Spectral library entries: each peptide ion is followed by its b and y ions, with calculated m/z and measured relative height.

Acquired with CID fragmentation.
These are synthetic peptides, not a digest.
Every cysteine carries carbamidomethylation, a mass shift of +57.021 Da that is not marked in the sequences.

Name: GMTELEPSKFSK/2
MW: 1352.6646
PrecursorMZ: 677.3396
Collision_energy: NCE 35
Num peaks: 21
234.145 30 y2
290.117 40 b3
381.213 70 y3
419.159 50 b4
468.263 50 y8^2+
487.237 20 b9^2+
509.308 10 y4
532.244 60 b5
532.785 140 y9^2+
583.309 619 y10^2+
596.340 40 y5
648.829 40 y11^2+
661.286 140 b6
693.393 999 y6
822.436 440 y7
845.371 10 b8
935.520 360 y8
1064.562 110 y9
1120.534 80 b10
1165.610 100 y10
1207.566 100 b11

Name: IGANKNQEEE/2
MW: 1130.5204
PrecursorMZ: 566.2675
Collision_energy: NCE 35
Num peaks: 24
171.113 50 b2
242.150 50 b3
242.648 40 b5^2+
277.103 130 y2
356.193 130 b4
363.698 30 b7^2+
388.675 60 y6^2+
406.146 90 y3
428.220 110 b8^2+
445.696 40 y7^2+
481.215 290 y8^2+
484.288 519 b5
492.741 999 b9^2+
509.725 130 y9^2+
534.204 430 y4
598.331 110 b6
648.247 130 y5
726.389 260 b7
776.342 120 y6
855.432 589 b8
890.385 180 y7
961.422 140 y8
984.474 200 b9
1018.444 190 y9

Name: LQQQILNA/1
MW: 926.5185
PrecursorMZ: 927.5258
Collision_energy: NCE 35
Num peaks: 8
370.208 30 b3
498.267 60 b4
558.325 40 y5
611.351 330 b5
686.383 110 y6
724.435 420 b6
814.442 20 y7
838.478 999 b7

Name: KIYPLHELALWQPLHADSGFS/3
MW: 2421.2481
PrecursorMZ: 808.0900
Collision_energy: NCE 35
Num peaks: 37
253.118 10 y2
397.172 10 y4
405.250 20 b3
465.719 20 y9^2+
497.790 20 b8^2+
512.199 10 y5
533.308 100 b9^2+
583.236 10 y6
589.850 250 b10^2+
615.386 20 b5
622.788 30 y11^2+
679.330 20 y12^2+
682.890 370 b11^2+
714.849 20 y13^2+
720.295 50 y7
746.919 999 b12^2+
752.445 40 b6
771.391 20 y14^2+
851.988 60 b14^2+
904.442 20 y16^2+
920.517 60 b15^2+
930.432 450 y9
956.036 40 b16^2+
994.572 10 b8
1009.510 50 y18^2+
1013.549 200 b17^2+
1057.065 100 b18^2+
1058.490 130 y10
1065.609 30 b9
1085.576 849 b19^2+
1091.042 50 y19^2+
1147.584 100 y20^2+
1159.110 200 b20^2+
1178.693 60 b10
1244.569 90 y11
1357.654 20 y12
1364.772 30 b11

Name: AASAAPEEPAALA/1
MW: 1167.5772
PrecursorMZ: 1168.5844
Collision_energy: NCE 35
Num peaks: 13
442.266 100 y5
469.241 10 b6
571.309 40 y6
598.283 20 b7
727.326 270 b8
797.404 869 y8
824.378 30 b9
868.441 210 y9
895.416 120 b10
939.478 50 y10
966.453 390 b11
1026.510 70 y11
1079.537 999 b12

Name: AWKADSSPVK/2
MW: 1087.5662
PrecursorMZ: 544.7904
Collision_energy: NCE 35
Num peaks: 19
258.124 190 b2
259.153 20 y5^2+
343.234 80 y3
386.219 50 b3
416.232 779 y8^2+
422.203 150 b8^2+
430.266 50 y4
457.256 150 b4
471.738 20 b9^2+
509.272 220 y9^2+
517.298 360 y5
572.283 180 b5
632.325 310 y6
659.315 20 b6
703.362 999 y7
746.347 40 b7
831.457 519 y8
843.400 20 b8
942.468 70 b9